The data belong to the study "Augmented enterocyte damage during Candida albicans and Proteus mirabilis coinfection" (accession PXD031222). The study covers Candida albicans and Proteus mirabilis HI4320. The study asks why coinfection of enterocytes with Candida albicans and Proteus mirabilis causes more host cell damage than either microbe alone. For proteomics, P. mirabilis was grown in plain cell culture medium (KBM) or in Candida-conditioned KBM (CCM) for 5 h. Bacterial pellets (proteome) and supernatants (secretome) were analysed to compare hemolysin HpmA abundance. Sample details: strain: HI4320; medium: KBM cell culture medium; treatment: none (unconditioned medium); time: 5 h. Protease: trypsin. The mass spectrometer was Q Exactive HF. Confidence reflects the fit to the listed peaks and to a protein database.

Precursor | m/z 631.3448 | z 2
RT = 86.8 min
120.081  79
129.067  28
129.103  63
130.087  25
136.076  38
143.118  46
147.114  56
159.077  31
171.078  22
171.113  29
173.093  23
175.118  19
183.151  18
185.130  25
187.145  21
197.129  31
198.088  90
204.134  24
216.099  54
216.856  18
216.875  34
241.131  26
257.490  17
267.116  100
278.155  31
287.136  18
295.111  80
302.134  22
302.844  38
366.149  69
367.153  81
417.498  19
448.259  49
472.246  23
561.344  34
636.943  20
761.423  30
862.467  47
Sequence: AGSALTAEIGLMK
Est. probability: 0.99
Lower-ranked matches: -
Modifications: none | Precursor error: +0.2 ppm | Share of listed intensity explained: 37% | Bond coverage: 9 of 12 | Source protein: Intermembrane phospholipid transport system permease protein MlaE (PMI3656, B4EXK6) | Stretches of unproven order: A1-G2, A7-E8, G10-L11
Peaks accounted for: 147.114 is y1 | 278.155 is y2 | 448.259 is y4 | 561.344 is y5 | 761.423 is y7 | 862.467 is y8 | 129.067 is b2 | 216.099 is b3 | 287.136 is b4 | 129.103 is y1-H2O | 130.087 is y1-NH3 | 198.088 is b3-H2O | 302.134 is int. TAE